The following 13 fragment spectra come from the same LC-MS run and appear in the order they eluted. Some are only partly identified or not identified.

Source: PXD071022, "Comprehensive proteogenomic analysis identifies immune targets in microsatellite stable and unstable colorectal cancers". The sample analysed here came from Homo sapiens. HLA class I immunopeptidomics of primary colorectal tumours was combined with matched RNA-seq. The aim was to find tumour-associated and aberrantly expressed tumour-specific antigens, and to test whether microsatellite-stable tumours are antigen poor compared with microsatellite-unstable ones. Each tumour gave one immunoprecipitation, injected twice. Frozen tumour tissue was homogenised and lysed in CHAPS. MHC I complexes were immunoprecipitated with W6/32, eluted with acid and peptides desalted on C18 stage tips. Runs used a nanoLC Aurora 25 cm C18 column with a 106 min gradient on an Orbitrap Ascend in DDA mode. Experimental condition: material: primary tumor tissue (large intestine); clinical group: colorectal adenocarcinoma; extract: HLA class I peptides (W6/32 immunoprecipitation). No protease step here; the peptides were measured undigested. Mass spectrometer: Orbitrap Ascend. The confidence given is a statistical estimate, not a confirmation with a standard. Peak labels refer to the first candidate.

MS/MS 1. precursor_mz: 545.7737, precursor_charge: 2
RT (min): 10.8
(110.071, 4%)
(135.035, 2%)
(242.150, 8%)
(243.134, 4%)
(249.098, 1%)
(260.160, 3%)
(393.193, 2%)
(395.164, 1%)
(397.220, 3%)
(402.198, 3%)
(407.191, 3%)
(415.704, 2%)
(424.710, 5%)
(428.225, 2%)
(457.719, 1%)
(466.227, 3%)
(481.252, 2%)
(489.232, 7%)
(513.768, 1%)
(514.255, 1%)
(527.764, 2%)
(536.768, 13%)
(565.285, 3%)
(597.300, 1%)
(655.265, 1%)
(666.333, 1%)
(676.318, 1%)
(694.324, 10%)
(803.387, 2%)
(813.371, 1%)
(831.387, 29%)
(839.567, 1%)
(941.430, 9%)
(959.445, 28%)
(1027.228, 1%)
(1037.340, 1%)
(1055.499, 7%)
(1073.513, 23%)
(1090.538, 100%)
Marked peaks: 1090.538 = precursor | 831.387 = b7 | 959.445 = b8 | 536.768 = precursor-18^2+ | 694.324 = b6 | 941.430 = b8-18 | 242.150 = y2-18 | 243.134 = y2-17 | 110.071 = H immonium | 407.191 = b7-18^2+ | 397.220 = y3 | 260.160 = y2 | 565.285 = b5 | 428.225 = b4 | 803.387 = a7 | 481.252 = y8^2+ | 676.318 = b6-18 | 666.333 = a6 | 813.371 = b7-18
First choice: EAARHEHQL
Confidence: confident
Mods: none

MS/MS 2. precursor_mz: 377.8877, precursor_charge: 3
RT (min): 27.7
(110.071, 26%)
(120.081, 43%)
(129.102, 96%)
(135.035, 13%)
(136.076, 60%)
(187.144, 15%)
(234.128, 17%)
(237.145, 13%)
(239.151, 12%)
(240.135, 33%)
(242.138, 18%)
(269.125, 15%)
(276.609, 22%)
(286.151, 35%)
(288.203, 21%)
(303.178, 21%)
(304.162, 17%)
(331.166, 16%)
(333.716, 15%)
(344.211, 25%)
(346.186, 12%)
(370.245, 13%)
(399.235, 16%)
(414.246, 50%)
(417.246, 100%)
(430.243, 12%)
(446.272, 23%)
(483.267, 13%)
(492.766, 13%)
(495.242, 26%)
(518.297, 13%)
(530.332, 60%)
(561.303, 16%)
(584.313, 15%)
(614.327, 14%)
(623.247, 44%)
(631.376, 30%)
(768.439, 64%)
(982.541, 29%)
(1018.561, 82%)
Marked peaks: 417.246 = y3 | 530.332 = y4 | 414.246 = b3 | 286.151 = b2 | 631.376 = y5 | 982.541 = b8-18 | 288.203 = y2 | 242.138 = b4-18^2+ | 399.235 = y3-18 | 584.313 = b5-18 | 269.125 = b2-17 | 483.267 = b4-18
First choice: REKSTLERI
Confidence: confident
Mods: none

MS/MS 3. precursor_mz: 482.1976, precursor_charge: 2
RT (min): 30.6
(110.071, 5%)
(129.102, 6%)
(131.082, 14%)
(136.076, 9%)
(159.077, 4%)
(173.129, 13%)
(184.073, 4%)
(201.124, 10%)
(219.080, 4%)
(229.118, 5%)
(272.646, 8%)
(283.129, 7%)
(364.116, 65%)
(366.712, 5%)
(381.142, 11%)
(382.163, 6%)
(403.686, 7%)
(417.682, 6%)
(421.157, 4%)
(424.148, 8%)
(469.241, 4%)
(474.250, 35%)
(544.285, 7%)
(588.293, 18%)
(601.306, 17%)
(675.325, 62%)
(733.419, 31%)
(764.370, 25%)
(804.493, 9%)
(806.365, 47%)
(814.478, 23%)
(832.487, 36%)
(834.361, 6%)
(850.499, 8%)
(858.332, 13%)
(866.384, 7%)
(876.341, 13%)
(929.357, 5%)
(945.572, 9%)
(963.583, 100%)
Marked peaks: nothing assigned
First choice: none found

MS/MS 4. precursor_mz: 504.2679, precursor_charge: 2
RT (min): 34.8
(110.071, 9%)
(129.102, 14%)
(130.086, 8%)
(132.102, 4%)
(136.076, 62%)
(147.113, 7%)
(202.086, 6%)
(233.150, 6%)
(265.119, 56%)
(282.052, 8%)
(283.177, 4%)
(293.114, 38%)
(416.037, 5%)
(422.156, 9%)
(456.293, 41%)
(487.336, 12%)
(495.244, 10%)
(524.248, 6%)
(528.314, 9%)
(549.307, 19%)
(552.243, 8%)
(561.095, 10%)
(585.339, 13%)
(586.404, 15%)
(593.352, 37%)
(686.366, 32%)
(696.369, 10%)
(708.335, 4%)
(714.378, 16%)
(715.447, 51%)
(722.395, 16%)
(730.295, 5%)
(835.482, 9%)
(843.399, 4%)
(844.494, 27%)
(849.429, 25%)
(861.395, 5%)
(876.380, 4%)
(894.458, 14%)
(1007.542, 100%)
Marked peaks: 456.293 = y4 | 593.352 = y5 | 722.395 = y6 | 110.071 = H immonium | 835.482 = y7 | 552.243 = b5 | 524.248 = a5 | 132.102 = y1
First choice: GDIEHPRAI
Confidence: fairly confident
Mods: none
Probably mixed in: YEEVARKL (2+, m/z 504.28): 293.114 = b2 | 422.156 = b3 | 487.336 = y4 | 586.404 = y5 | 715.447 = y6 | 844.494 = y7

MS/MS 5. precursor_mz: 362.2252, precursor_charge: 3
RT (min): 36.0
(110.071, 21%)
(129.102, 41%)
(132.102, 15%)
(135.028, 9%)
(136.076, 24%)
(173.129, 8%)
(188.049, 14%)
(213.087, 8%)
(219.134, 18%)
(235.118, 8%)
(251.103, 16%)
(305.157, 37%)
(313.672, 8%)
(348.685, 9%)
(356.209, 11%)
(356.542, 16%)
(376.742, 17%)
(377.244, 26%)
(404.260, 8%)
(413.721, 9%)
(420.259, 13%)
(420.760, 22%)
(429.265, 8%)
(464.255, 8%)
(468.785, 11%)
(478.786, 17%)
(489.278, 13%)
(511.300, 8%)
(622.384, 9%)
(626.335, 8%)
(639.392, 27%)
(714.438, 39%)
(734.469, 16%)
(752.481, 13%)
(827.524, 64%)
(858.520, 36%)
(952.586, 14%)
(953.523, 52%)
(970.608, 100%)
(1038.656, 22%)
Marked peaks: nothing assigned
First choice: unknown

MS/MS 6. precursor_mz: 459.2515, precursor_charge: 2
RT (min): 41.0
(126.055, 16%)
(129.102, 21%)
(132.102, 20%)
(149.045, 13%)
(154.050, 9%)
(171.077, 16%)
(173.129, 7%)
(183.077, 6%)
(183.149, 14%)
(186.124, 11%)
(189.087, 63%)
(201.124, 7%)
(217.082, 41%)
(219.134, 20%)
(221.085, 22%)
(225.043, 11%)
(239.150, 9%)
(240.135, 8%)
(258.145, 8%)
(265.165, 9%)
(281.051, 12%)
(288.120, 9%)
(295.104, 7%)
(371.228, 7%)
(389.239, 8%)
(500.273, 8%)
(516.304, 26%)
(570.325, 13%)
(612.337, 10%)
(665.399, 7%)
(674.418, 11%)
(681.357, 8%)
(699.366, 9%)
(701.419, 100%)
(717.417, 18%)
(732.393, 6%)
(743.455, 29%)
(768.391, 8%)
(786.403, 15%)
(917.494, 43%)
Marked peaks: 701.419 = y7 | 189.087 = a2 | 917.494 = precursor | 217.082 = b2 | 516.304 = y5 | 219.134 = y2 | 132.102 = y1 | 786.403 = b8 | 186.124 = internal-GK | 612.337 = b6 | 699.366 = b7 | 768.391 = b8-18 | 681.357 = b7-18 | 201.124 = y2-18
First choice: SEGKPISSL
Confidence: fairly confident
Mods: none

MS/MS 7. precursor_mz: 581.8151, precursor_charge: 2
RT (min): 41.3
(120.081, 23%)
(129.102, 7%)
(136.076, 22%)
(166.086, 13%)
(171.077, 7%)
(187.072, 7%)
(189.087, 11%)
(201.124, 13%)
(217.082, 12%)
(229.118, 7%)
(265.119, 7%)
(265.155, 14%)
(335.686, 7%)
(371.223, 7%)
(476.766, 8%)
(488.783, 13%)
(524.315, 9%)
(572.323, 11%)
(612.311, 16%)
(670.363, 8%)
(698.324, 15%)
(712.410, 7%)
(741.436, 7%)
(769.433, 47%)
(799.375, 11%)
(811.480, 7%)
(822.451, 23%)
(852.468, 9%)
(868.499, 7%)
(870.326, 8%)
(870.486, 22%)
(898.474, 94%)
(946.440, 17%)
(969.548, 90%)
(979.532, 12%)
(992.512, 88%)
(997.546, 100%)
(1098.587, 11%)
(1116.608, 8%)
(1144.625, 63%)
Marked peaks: 997.546 = b9 | 898.474 = b8 | 969.548 = a9 | 769.433 = b7 | 120.081 = F immonium | 870.486 = a8 | 265.155 = y2 | 488.783 = y8^2+ | 166.086 = y1 | 979.532 = b9-18 | 670.363 = b6 | 187.072 = b2 | 741.436 = a7 | 335.686 = b6^2+
First choice: GEARKQVEVF
Confidence: fairly confident
Mods: none

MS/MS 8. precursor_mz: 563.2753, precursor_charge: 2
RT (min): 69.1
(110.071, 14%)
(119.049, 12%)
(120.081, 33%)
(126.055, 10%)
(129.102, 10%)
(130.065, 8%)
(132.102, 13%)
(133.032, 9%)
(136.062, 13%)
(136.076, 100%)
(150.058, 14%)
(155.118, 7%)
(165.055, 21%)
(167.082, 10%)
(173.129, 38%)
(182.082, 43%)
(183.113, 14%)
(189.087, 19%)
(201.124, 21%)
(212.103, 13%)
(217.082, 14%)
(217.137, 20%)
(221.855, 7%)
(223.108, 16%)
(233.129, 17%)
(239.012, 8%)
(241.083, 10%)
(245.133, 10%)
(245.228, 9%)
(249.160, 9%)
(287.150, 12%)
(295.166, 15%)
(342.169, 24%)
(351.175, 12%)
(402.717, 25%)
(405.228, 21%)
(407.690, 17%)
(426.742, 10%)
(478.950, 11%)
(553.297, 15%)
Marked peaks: nothing assigned
First choice: no reliable match

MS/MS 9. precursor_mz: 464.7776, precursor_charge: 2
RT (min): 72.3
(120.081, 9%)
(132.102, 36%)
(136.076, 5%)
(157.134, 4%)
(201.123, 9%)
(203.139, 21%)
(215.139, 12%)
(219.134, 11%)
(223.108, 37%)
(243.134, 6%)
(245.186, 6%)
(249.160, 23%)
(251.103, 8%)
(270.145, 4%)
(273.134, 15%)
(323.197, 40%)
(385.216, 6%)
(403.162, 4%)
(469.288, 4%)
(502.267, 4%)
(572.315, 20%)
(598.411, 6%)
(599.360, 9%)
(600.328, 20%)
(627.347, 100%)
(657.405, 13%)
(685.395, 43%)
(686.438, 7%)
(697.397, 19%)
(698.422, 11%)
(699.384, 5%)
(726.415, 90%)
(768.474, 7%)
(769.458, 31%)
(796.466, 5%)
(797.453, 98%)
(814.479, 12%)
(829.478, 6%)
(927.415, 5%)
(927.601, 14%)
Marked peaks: 627.347 = b5 | 797.453 = b7 | 726.415 = b6 | 132.102 = y1 | 769.458 = a7 | 203.139 = y2 | 215.139 = internal-LE-28 | 698.422 = a6 | 201.123 = a2 | 243.134 = internal-LE | 385.216 = b3 | 829.478 = y7
First choice: VERLEVAL
Confidence: fairly confident
Mods: none

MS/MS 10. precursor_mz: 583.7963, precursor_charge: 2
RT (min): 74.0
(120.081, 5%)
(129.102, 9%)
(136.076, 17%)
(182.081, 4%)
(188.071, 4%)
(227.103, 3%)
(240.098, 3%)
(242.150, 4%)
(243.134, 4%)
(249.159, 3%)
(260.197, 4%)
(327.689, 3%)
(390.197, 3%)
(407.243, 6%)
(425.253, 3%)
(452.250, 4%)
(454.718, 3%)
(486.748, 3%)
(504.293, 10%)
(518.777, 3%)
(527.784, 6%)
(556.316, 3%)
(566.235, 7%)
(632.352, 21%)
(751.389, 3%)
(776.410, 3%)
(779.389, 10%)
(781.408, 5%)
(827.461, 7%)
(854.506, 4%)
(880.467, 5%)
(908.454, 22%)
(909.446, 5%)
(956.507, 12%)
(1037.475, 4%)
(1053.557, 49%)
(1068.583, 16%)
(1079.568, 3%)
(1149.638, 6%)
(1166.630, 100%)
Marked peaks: nothing assigned
First choice: no peptide assigned

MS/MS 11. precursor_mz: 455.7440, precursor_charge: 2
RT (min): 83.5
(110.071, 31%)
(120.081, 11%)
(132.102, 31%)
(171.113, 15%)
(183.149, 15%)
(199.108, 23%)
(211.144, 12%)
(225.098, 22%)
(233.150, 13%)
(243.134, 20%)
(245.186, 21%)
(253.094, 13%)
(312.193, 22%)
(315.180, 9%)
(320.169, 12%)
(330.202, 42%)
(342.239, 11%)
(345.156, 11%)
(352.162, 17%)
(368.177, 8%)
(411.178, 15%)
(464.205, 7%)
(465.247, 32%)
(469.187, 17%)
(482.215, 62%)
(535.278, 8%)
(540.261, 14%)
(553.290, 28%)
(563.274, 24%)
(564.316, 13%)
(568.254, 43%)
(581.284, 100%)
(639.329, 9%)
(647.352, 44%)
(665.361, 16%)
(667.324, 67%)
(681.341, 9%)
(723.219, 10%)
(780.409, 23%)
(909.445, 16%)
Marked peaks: 581.284 = b5 | 482.215 = b4 | 330.202 = y3 | 110.071 = H immonium | 132.102 = y1 | 553.290 = a5 | 563.274 = b5-18 | 199.108 = internal-PT | 225.098 = b2 | 312.193 = y3-18 | 171.113 = internal-AV | 411.178 = b3 | 233.150 = y2 | 345.156 = internal-SWA | 464.205 = b4-18
First choice: HSWAVPTL
Confidence: confident
Mods: none

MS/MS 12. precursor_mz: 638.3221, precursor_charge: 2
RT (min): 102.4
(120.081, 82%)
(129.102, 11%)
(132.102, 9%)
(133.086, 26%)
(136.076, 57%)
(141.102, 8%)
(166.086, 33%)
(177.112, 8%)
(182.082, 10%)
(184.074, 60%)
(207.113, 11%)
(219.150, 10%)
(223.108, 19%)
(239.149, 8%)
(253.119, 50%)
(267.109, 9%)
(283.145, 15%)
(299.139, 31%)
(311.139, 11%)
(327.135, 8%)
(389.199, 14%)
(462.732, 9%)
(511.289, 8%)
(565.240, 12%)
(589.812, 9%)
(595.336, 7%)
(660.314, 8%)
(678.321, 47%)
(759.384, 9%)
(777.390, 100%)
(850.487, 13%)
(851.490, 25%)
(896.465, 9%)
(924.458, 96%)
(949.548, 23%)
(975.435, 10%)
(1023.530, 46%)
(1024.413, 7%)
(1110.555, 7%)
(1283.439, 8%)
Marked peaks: 777.390 = b7 | 924.458 = b8 | 120.081 = F immonium | 253.119 = y2 | 678.321 = b6 | 1023.530 = b9 | 166.086 = y1 | 389.199 = b7^2+ | 565.240 = b5 | 759.384 = b7-18 | 462.732 = b8^2+ | 267.109 = b2 | 896.465 = a8 | 660.314 = b6-18 | 511.289 = internal-PSNLV | 1110.555 = b10
First choice: HEPSNLVFVSF
Confidence: confident
Mods: none

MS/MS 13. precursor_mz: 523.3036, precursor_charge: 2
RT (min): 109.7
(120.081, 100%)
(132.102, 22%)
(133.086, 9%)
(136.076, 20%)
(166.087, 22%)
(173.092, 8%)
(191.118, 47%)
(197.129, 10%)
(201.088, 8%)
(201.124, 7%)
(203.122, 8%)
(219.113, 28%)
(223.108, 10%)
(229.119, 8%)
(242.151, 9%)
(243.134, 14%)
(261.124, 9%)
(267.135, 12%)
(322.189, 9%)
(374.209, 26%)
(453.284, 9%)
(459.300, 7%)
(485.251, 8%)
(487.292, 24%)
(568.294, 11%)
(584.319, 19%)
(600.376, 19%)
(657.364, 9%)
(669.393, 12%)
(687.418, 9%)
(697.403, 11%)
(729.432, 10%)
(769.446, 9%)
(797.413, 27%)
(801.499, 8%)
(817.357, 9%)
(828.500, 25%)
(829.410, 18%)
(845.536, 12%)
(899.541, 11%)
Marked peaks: nothing assigned
First choice: no peptide assigned